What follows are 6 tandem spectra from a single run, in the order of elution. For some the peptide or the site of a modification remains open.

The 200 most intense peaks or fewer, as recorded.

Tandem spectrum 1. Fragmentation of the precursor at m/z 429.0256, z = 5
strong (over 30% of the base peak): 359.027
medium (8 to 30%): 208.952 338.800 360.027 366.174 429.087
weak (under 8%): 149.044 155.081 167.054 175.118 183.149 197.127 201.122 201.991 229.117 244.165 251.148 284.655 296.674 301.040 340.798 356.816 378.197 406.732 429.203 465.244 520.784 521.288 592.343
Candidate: IHDVFLEHVMQQAPGYKK at M+1
Probability: 60%
Competing matches: -
Observed mass: 2140.092 Da (M+1 peak)
Fragment assignments:
592.343 y5
296.674 y5²⁺
251.148 b2
366.174 b3
465.244 b4

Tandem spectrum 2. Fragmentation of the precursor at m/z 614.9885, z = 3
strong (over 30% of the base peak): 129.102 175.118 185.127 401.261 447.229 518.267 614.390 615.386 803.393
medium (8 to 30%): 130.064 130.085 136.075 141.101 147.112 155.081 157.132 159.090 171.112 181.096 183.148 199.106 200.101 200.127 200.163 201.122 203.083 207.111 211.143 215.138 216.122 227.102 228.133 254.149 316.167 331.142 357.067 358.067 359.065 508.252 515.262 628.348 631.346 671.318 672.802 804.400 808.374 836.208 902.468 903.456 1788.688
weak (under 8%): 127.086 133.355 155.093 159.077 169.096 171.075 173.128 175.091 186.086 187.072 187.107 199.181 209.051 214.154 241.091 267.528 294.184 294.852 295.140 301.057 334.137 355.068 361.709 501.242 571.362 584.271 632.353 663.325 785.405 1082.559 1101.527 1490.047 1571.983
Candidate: IAMAQINPTVGDIAGNTR at M+1
Probability: 99%
Competing matches: -
From protein: Glutamine-dependent NAD(+) synthetase (nadE, A0A0K2G9R3); Observed mass: 1841.944 Da (M+1 peak)
Fragment assignments:
175.118 y1
447.229 y4
518.267 y5
631.346 y6
803.393 y8
902.468 y9
185.127 b2
316.167 b3
515.262 b5
628.348 b6
501.242 y5-NH3
1082.559 y11-H2O
157.132 a2
331.142 int MAQ
632.353 y6 M+1
804.400 y8 M+1

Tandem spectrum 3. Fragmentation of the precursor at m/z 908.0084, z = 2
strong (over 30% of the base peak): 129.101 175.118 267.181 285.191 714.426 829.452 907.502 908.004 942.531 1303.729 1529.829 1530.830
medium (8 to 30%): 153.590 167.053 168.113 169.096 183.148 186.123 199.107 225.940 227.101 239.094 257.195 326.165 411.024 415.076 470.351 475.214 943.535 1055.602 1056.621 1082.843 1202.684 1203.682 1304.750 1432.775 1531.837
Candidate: KGVPETFIIDQQGIIR at M+1
Probability: 99%
Competing matches: -
From protein: Thiol-disulfide oxidoreductase ResA (resA, A0A0K2G859); Observed mass: 1814.002 Da (M+1 peak)
Fragment assignments:
175.118 y1
714.426 y6
829.452 y7
942.531 y8
1202.684 y10
1303.729 y11
1432.775 y12
1529.829 y13
186.123 b2
285.191 b3
168.113 b2-H2O
169.096 b2-NH3
267.181 b3-H2O
257.195 a3
907.502 precursor²⁺
199.107 int PE-CO
227.101 int PE
475.214 int PETF
908.004 precursor²⁺ M+1
943.535 y8 M+1
1203.682 y10 M+1
1530.830 y13 M+1
1531.837 y13 M+2

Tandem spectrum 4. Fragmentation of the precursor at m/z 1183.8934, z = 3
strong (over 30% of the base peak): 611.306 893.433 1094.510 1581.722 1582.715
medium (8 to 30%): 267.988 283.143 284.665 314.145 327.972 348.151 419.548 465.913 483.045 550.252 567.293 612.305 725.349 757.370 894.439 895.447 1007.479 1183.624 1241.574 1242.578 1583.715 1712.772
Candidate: GSIKEAESILAQNPSYFMPDQFSNPANPAMHR at M+2
Probability: 90%
Competing matches: -
From protein: cysteine synthase (cysK, A0A0K2GDY0); Observed mass: 3548.658 Da (M+2 peak)
Fragment assignments:
611.306 y5
725.349 y6
893.433 y8
1007.479 y9
1094.510 y10
1241.574 y11
1581.722 y14
1712.772 y15
314.145 int AQN
348.151 int PSY
612.305 y5 M+1
894.439 y8 M+1
895.447 y8 M+2
1242.578 y11 M+1
1582.715 y14 M+1
1583.715 y14 M+2

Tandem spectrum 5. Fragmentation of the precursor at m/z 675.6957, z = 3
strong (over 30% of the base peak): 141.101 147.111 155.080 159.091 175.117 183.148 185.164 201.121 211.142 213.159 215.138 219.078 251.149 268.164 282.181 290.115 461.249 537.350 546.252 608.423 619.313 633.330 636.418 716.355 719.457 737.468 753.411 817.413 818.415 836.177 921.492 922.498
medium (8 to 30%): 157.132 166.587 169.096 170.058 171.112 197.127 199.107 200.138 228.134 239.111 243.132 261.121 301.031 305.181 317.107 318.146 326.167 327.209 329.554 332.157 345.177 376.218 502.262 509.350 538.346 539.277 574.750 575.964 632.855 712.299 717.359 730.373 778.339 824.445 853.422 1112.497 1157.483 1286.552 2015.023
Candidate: VISMAIDPIYPATIYAGTK at M+1
Probability: 99%
Competing matches: -
From protein: Sortilin N-terminal domain-containing protein (NITMOv2_0612, A0A0K2G7W5); Observed mass: 2024.065 Da (M+1 peak)
Fragment assignments:
147.111 y1
305.181 y3
376.218 y4
539.277 y5
753.411 y7
824.445 y8
921.492 y9
461.249 y9²⁺
213.159 b2
502.262 b5
730.373 b7
282.181 b3-H2O
185.164 a2
290.115 int SMA
326.167 int IDP
332.157 int YPA
922.498 y9 M+1

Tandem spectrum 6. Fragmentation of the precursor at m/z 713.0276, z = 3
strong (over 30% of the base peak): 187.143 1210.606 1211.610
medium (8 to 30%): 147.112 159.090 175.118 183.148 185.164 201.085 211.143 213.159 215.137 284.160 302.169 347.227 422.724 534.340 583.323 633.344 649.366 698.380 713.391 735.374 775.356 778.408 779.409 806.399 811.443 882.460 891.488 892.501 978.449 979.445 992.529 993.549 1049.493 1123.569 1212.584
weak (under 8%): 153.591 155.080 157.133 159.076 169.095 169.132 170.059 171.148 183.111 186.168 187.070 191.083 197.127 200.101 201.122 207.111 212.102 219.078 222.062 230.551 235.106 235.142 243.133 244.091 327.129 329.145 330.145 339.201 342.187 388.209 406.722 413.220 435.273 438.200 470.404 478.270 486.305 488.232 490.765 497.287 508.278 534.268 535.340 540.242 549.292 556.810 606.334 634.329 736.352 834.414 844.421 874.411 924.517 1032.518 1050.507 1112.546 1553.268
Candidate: VLEPLMAGIYAGDAEQMSLK at M+1
Probability: 99%
Competing matches: -
From protein: Coproporphyrinogen III oxidase (hemY, A0A0K2G9A8); Observed mass: 2136.061 Da (M+1 peak)
Fragment assignments:
147.112 y1
347.227 y3
478.270 y4
606.334 y5
735.374 y6
806.399 y7
978.449 y9
1049.493 y10
213.159 b2
811.443 b8
924.517 b9
185.164 a2
186.168 a2 M+1
979.445 y9 M+1

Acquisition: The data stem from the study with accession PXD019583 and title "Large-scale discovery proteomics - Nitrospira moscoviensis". Sample: Nitrospira moscoviensis. Cleavage enzyme: trypsin. The spectra were recorded on Q Exactive.